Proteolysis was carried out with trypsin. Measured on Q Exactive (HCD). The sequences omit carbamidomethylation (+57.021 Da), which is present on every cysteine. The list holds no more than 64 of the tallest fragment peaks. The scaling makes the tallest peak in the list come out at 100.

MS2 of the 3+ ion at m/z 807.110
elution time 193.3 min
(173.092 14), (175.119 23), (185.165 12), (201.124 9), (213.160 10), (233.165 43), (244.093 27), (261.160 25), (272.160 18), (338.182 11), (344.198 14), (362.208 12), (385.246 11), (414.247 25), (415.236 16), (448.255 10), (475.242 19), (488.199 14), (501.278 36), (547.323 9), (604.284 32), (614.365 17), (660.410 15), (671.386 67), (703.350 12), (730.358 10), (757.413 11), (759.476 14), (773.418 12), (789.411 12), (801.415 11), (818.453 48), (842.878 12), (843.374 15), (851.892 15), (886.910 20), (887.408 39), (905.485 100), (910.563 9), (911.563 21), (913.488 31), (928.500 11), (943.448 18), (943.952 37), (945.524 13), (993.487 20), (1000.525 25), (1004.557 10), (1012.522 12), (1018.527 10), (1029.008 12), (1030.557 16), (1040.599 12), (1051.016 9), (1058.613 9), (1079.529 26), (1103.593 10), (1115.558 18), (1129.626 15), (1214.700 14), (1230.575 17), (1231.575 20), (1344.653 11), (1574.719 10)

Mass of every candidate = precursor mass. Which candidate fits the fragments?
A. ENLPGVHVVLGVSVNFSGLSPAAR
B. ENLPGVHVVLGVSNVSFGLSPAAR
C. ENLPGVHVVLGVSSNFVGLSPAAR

B.

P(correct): 99%
Peak identities:
  175.119 y1
  244.093 b2
  414.247 y4
  501.278 y5
  614.365 y6
  671.386 y7
  730.358 b7-NH3
  818.453 y8
  905.485 y9
  928.500 b9-NH3
  945.524 b9
  1004.557 y10
  1040.599 b10-H2O
  1058.613 b10
  1214.700 b12